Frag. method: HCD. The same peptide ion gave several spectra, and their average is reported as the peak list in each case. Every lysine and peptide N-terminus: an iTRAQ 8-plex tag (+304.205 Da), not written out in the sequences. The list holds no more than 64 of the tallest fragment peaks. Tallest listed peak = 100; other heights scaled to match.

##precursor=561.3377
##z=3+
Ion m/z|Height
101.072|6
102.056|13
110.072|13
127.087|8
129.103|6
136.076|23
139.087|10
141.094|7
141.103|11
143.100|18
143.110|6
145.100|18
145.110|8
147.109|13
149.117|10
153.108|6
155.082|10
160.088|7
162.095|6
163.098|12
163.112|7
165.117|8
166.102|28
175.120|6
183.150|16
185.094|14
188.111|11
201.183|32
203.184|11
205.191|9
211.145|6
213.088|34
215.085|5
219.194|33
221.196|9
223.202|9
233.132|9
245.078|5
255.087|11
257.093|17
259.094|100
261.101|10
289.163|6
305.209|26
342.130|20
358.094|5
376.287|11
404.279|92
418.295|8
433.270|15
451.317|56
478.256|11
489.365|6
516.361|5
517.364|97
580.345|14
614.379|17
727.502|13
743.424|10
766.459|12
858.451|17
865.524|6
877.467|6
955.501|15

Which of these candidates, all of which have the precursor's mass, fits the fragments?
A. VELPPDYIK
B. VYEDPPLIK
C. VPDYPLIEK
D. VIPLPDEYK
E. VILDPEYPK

Best fit: D
b and y ions matched: 2 for A, 2 for B, 3 for C, 9 for D and 3 for E.

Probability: 0.99
Labelled peaks: 102.056 = immonium E; 136.076 = immonium Y; 305.209 = intact tag; 342.130 = int(PDE); 376.287 = a1; 404.279 = b1; 451.317 = y1; 478.256 = y5^2; 489.365 = a2; 517.364 = b2; 614.379 = y2; 727.502 = b4; 743.424 = y3; 858.451 = y4; 955.501 = y5